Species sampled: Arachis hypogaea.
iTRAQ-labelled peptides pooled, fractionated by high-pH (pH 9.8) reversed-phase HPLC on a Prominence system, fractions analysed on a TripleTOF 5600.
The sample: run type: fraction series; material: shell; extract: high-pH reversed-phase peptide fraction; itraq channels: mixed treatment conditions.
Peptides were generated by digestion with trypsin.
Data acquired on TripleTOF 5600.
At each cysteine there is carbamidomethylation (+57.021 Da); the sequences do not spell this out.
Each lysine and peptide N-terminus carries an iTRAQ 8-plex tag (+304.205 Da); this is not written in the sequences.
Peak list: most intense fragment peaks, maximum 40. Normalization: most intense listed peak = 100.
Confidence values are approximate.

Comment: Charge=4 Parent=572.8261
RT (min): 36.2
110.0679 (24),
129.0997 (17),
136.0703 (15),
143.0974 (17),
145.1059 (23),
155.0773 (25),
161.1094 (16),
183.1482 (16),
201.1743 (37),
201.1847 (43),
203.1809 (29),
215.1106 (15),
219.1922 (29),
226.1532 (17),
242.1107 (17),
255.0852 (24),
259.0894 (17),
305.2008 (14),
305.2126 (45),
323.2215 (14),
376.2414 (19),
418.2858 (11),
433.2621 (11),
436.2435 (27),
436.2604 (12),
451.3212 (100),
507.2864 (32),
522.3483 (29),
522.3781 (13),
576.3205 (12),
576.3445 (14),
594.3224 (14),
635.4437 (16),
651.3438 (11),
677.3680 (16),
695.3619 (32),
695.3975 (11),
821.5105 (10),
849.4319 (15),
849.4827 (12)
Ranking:
1. MASTPGVSATLFN[Deamidated]ALAK	90%
Calculated monoisotopic mass: 2287.2707 Da
Mass error: +2.0 ppm
Bond coverage: 9 of 16
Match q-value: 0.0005
Measured neutral mass: 2287.275 Da
Ion assignments: 305.2126 [whole tag]; 436.2604 [b1]; 451.3212 [y1]; 507.2864 [b2]; 522.3483 [y2]; 576.3205 [b3-18]; 594.3224 [b3]; 635.4437 [y3]; 677.3680 [b4-18]; 695.3619 [b4]; 821.5105 [y5]; 849.4319 [b6]